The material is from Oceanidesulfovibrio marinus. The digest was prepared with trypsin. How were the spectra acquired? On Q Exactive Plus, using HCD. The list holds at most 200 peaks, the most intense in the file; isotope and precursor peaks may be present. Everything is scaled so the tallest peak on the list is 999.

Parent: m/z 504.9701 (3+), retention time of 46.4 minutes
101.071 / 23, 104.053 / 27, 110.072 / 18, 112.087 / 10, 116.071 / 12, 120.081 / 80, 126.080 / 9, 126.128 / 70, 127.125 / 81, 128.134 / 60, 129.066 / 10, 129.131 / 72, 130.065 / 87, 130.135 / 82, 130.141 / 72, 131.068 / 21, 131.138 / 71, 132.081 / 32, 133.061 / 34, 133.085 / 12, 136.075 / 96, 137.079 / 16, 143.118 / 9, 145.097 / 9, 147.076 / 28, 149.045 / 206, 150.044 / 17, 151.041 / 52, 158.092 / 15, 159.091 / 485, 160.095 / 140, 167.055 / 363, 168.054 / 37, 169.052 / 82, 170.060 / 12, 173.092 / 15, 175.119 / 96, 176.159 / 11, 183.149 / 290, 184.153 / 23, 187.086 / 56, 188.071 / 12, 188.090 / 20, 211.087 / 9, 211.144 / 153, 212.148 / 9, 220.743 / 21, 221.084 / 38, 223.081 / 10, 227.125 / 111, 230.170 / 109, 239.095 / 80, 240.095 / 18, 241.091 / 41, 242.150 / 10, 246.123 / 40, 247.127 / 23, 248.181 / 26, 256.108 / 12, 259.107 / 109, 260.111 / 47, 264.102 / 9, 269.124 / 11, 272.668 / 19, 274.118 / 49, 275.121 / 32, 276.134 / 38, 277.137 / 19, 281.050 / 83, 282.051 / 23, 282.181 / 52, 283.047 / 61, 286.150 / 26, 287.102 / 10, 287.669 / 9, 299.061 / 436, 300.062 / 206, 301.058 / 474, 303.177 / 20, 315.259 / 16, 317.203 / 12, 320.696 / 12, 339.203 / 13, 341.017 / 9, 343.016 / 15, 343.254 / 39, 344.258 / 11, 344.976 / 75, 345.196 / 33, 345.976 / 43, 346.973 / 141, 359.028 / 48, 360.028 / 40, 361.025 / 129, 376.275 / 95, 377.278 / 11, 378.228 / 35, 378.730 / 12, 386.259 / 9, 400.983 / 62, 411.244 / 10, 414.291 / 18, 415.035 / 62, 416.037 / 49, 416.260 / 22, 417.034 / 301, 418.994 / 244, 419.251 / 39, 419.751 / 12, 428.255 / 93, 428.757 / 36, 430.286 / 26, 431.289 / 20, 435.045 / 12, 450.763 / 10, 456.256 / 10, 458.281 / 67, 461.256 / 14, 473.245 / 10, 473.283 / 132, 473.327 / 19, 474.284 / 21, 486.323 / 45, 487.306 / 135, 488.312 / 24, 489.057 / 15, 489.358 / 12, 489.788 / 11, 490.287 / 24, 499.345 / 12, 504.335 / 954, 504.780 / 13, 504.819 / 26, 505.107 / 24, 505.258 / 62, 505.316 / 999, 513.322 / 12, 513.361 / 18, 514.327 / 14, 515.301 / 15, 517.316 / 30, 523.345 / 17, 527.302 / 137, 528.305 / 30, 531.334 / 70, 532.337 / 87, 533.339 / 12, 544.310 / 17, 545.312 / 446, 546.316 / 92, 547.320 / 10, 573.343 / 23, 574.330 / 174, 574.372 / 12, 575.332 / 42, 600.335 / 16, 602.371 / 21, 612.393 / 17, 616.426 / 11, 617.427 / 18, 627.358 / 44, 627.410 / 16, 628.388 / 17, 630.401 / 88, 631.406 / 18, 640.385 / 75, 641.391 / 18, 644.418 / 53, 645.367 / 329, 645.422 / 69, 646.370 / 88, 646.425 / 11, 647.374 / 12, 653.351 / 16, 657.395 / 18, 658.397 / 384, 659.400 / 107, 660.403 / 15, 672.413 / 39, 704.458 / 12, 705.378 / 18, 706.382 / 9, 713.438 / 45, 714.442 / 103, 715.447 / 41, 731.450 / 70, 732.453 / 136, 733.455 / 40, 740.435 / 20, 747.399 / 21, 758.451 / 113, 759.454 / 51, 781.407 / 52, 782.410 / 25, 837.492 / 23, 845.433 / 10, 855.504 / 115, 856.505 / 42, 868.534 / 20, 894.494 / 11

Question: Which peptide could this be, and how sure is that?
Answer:
* [+229.1629]-DLSIPLATGLQR (99%)

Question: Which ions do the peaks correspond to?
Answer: 101.071 = imm Q, 112.087 = imm R-NH3, 126.128 = reporter, 127.125 = reporter, 128.134 = reporter, 129.131 = reporter, 130.135 = reporter, 130.141 = reporter, 131.138 = reporter, 158.092 = y1-NH3, 175.119 = y1, 230.170 = cleaved tag, 282.181 = int. PLA, 286.150 = y2-NH3, 287.669 = y5++, 303.177 = y2, 317.203 = a1, 345.196 = b1, 416.260 = y3, 419.251 = y8-H2O++, 419.751 = y8-H2O++ 13C, 428.255 = y8++, 428.757 = y8++ 13C, 430.286 = a2, 456.256 = y4-NH3, 458.281 = b2, 473.283 = y4, 474.284 = y4 13C, 517.316 = a3, 527.302 = b3-H2O, 528.305 = b3-H2O 13C, 545.312 = b3, 546.316 = b3 13C, 547.320 = b3 13C2, 574.330 = y5, 575.332 = y5 13C, 627.358 = y6-H2O, 630.401 = a4, 631.406 = a4 13C, 640.385 = b4-H2O, 641.391 = b4-H2O 13C, 645.367 = y6, 646.370 = y6 13C, 647.374 = y6 13C2, 658.397 = b4, 659.400 = b4 13C, 660.403 = b4 13C2, 740.435 = y7-H2O, 758.451 = y7, 759.454 = y7 13C, 837.492 = y8-H2O, 855.504 = y8, 856.505 = y8 13C, 868.534 = b6

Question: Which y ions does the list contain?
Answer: y1, y2, y3, y4, y5, y6, y7 and y8.

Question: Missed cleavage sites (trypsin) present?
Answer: None.

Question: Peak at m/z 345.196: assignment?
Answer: The peak at m/z 345.196 is b1: the first residue (D), charge 1+.